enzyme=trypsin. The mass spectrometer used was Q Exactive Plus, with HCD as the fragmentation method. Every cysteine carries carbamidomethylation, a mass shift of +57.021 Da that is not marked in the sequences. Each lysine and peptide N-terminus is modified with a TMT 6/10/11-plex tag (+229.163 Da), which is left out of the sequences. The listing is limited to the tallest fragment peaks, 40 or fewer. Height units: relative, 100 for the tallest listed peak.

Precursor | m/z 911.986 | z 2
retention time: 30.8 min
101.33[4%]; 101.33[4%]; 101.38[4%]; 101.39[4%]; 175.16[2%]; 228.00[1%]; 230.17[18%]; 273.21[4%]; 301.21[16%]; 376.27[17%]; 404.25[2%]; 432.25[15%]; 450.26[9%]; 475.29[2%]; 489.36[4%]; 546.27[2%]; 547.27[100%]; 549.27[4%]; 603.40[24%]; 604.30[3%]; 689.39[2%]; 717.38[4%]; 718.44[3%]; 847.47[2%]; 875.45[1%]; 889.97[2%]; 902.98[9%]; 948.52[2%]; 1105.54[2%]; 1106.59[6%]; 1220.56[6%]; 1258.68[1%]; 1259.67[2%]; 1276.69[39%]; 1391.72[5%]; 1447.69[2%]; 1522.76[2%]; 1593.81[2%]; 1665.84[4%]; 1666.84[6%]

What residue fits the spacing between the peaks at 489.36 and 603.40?
Delta = 114.04; match: asparagine (N) (residue mass 114.04).

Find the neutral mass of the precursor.
Neutral mass = 2 × (m/z − 1.00728) = 1821.957 Da.

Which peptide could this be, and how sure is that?
AMN(deam)GIGTTEDNLK
How sure: confident

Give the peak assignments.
{"y1": 376.27, "y2": 489.36, "y3": 603.40, "y5": 847.47, "y6": 948.52, "y8": 1106.59, "y10": 1276.69, "y11": 1391.72, "y12": 1522.76, "b1": 301.21, "b2": 432.25, "b3": 547.27, "b4": 604.30, "b5": 717.38, "b7": 875.45, "b9": 1105.54, "b10": 1220.56, "b12": 1447.69, "y10-H2O": 1258.68, "y10-NH3": 1259.67, "a1": 273.21, "a2": 404.25, "a5": 689.39, "parent-H2O^2": 902.98, "intact tag": 230.17}

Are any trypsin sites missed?
None present.